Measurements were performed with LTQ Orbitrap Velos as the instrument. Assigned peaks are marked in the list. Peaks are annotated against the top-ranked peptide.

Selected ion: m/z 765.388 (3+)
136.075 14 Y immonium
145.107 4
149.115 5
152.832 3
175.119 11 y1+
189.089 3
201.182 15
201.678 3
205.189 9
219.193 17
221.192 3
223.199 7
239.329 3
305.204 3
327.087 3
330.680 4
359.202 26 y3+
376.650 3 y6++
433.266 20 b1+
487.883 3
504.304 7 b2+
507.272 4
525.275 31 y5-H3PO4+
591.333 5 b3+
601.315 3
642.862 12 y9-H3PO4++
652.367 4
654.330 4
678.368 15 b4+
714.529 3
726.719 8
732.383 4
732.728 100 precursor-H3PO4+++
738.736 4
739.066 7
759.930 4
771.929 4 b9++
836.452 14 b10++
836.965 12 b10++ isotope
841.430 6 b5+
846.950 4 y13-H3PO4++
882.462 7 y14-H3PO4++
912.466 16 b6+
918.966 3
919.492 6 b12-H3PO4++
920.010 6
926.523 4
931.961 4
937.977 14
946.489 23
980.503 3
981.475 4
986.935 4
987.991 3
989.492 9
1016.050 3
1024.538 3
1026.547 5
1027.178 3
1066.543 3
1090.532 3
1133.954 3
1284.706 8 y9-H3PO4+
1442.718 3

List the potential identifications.
* [iTRAQ8plex]-QASSYAPTK[iTRAQ8plex]EPS[Phospho]PSR - 99%

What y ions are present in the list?
y1, y3 and y6.

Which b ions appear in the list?
b1, b2, b3, b4, b5, b6, b9 and b10.